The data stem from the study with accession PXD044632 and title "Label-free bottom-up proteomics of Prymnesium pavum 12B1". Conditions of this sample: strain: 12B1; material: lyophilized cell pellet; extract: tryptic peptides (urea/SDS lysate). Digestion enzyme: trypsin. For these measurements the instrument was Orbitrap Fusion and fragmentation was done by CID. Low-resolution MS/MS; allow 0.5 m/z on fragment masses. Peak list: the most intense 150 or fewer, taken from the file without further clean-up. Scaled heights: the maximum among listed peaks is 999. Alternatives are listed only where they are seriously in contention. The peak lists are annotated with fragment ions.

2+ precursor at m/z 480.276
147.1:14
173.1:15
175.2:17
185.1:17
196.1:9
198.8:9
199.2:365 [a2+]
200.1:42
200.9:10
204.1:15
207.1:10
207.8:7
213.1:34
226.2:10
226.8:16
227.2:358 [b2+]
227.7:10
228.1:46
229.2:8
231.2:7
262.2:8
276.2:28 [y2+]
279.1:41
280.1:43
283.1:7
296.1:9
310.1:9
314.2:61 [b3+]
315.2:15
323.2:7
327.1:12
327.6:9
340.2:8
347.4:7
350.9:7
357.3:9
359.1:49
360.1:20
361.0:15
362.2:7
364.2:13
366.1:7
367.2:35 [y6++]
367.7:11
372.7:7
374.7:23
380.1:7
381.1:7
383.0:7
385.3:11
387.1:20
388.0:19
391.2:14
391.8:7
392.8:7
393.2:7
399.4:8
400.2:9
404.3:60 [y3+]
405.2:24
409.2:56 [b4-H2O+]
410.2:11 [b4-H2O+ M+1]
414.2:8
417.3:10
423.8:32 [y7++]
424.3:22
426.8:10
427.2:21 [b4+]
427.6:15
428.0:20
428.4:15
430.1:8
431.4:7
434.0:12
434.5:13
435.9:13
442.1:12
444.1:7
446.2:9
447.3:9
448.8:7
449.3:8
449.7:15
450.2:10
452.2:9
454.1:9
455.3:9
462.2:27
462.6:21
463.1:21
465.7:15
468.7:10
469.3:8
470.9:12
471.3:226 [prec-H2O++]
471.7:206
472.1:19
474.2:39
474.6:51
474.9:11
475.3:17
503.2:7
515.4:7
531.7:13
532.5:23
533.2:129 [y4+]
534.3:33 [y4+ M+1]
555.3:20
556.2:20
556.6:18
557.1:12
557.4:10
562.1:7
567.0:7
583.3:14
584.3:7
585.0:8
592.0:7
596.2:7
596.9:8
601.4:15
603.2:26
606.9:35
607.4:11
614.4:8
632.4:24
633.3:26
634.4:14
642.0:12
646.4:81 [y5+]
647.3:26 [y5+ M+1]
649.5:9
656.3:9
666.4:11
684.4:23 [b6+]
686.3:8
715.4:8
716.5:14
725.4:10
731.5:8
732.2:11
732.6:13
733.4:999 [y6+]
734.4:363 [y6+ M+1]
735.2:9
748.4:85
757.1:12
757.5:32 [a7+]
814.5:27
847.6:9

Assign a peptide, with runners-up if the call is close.
LISIEQTR, 0.99

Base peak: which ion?
m/z 733.4 corresponds to y6+, i.e. the last 6 residues (SIEQTR), charge 1+.

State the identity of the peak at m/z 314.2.
The ion observed at m/z 314.2 is b3+. It represents the first 3 residues (LIS), charge 1+.

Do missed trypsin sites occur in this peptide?
No missed sites.

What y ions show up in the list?
y2, y3, y4, y5, y6 and y7.